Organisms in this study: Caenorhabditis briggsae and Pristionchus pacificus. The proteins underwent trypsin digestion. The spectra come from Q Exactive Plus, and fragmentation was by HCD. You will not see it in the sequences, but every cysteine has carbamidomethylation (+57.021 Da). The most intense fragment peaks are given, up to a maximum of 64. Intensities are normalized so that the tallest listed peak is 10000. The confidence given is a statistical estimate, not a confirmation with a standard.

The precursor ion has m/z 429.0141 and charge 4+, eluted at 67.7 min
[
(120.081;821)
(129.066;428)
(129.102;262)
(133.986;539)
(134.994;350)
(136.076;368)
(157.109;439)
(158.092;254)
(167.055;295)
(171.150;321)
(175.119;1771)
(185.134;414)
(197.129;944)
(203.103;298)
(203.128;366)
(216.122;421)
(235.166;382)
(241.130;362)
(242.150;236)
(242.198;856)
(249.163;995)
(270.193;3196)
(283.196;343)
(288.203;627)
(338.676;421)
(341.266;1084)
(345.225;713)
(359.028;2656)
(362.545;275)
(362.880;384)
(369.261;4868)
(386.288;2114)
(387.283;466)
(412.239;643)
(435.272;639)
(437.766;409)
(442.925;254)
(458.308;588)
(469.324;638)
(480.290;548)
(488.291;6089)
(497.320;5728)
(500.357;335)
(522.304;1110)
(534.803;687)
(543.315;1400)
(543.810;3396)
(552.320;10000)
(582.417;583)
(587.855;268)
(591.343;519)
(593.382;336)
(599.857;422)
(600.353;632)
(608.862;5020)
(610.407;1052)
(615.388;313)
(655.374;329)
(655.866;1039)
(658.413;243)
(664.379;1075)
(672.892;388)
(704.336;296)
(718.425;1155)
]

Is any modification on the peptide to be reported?
No reportable modification.

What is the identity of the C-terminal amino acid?
R (arginine).

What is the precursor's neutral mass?
M = (m/z − 1.00728) × 4 = 1712.027 Da.

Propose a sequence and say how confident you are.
{"RIVQLQTRPVSFLR": "99%"}

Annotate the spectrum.
175.119 → y1+
288.203 → y2+
435.272 → y3+
522.304 → y4+
718.425 → y6+
437.766 → y7++
488.291 → y8++
552.320 → y9++
608.862 → y10++
672.892 → y11++
270.193 → b2+
369.261 → b3+
185.134 → b3++
497.320 → b4+
249.163 → b4++
610.407 → b5+
157.109 → y1-H2O+
158.092 → y1-NH3+
543.315 → y9-H2O++
543.810 → y9-NH3++
599.857 → y10-H2O++
600.353 → y10-NH3++
664.379 → y11-NH3++
480.290 → b4-NH3+
593.382 → b5-NH3+
587.855 → b10-NH3++
242.198 → a2+
341.266 → a3+
469.324 → a4+
197.129 → int(PV)
242.150 → int(QL)
120.081 → immonium F

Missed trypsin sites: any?
Missed sites: 1, after R1.